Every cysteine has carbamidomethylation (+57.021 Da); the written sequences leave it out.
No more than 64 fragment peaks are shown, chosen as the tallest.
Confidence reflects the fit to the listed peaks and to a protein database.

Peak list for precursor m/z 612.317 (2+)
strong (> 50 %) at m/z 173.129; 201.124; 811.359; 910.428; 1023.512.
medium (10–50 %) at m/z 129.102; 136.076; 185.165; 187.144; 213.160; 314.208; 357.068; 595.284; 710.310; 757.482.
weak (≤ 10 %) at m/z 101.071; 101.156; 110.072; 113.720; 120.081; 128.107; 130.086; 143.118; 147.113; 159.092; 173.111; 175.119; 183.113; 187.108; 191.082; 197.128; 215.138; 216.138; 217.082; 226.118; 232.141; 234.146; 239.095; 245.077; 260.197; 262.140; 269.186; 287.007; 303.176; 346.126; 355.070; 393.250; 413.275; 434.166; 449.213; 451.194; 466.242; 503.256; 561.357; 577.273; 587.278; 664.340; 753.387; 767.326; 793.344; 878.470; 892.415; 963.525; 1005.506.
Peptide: TVIVTDEYAGR (prob. 99%)
Theoretical neutral mass: 1222.6194 Da; Share of listed intensity explained: 74%; Source protein: Glycine reductase complex component B subunits alpha and beta (Selenoprotein PB alpha/beta) (grdE, Q185M5); Observed mass: 1222.619 Da
Ions assigned: [(136.076, "Y immonium"), (173.129, "a2"), (175.119, "y1"), (183.113, "b2-H2O"), (185.165, "internal VI-CO"), (201.124, "b2"), (213.160, "internal VI"), (217.082, "internal TD"), (232.141, "y2"), (245.077, "internal DE"), (303.176, "y3"), (314.208, "b3"), (346.126, "internal TDE"), (413.275, "b4"), (449.213, "y4-NH3"), (466.242, "y4"), (503.256, "y9-H2O++"), (577.273, "y5-H2O"), (595.284, "y5"), (710.310, "y6"), (793.344, "y7-H2O"), (811.359, "y7"), (892.415, "y8-H2O"), (910.428, "y8"), (1005.506, "y9-H2O"), (1023.512, "y9")]

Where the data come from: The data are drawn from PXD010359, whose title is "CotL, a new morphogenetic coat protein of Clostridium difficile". The biological source of the sample is Clostridioides difficile 630. Experimental condition: strain: 630; material: spores; extract: total spore proteins, urea 8 M. Digestion was done with trypsin. Instrument: Q Exactive HF, HCD.